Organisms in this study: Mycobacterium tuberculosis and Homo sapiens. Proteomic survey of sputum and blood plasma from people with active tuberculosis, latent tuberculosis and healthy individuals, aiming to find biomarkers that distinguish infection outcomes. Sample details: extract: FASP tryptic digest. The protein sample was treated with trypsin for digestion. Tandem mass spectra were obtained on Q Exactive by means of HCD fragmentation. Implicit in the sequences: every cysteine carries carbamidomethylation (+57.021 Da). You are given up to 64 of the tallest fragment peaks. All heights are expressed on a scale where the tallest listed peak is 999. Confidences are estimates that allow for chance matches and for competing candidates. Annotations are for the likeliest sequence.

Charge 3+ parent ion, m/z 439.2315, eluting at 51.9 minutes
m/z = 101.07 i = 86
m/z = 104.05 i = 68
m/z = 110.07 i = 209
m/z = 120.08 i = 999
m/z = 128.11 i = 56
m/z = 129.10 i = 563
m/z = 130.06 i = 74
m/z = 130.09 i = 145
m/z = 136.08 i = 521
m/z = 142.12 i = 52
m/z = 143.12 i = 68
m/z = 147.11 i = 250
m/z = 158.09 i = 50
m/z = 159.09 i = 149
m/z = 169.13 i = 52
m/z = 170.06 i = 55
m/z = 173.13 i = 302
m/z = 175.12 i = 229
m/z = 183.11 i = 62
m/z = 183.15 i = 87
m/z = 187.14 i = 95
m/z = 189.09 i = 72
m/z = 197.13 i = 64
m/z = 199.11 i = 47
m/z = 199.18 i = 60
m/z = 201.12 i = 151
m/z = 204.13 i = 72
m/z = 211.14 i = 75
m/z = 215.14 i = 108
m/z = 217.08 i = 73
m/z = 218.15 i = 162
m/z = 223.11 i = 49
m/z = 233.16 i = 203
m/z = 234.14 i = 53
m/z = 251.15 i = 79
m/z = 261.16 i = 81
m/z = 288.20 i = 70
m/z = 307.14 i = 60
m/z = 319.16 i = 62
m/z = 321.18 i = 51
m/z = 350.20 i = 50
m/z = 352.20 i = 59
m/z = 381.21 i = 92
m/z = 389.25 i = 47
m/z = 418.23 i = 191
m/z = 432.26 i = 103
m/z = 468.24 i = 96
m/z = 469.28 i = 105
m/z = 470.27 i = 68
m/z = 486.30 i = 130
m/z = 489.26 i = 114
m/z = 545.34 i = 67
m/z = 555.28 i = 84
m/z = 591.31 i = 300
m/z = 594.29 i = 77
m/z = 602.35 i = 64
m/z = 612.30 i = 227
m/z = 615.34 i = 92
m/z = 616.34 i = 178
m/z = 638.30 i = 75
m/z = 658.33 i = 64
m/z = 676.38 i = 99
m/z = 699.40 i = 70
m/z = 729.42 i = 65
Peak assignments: Imm-F (120.08); y1-H2O (129.10); y1-NH3 (130.09); Imm-Y (136.08); y1 (147.11); y2-NH3 (201.12); y2 (218.15); y3 (381.21); b3 (389.25); y4 (468.24); y5 (555.28); b5 (591.31); y6-H2O (594.29); y6 (612.30)
Suggested sequence: KLFSDLGSSYAK (very high)
Modified residues: none; Chemical formula: C60H94N14O19; Bonds covered: 8 of 11; Observed mass: 1314.673 Da